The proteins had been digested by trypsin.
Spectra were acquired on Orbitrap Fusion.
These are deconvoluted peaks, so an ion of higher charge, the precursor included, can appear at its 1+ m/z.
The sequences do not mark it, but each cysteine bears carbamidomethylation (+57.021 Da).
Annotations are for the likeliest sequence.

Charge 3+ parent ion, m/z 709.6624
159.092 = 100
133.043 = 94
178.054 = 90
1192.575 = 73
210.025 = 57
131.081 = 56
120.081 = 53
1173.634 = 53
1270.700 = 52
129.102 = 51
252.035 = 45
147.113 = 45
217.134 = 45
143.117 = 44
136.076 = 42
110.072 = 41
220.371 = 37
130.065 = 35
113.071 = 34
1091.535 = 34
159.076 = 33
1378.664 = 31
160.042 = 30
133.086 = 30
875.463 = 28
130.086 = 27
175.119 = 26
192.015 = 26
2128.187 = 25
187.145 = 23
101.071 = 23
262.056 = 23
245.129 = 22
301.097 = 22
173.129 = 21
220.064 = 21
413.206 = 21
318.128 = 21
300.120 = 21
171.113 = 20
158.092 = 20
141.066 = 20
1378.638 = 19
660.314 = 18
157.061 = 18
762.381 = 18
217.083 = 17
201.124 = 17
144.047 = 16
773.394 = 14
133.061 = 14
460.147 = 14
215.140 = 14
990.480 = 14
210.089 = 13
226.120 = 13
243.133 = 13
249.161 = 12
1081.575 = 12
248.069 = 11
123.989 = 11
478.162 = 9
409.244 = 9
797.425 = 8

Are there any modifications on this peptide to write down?
No, there is none to report.

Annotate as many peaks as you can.
110.072 imm H
129.102 y1-H2O
130.086 y1-NH3
131.081 a2
133.043 imm C(cam)
136.076 imm Y
141.066 b2-H2O
147.113 y1
159.076 b2
159.092 imm W
300.120 internal SET-H2O
301.097 b3-H2O
318.128 internal SET
409.244 y3
478.162 internal TCSE
762.381 y6
875.463 y7
990.480 y8
1091.535 y9
1192.575 y10
1378.664 y11

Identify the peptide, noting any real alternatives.
1) GTCSETIWTTDLSHEYVK (99%)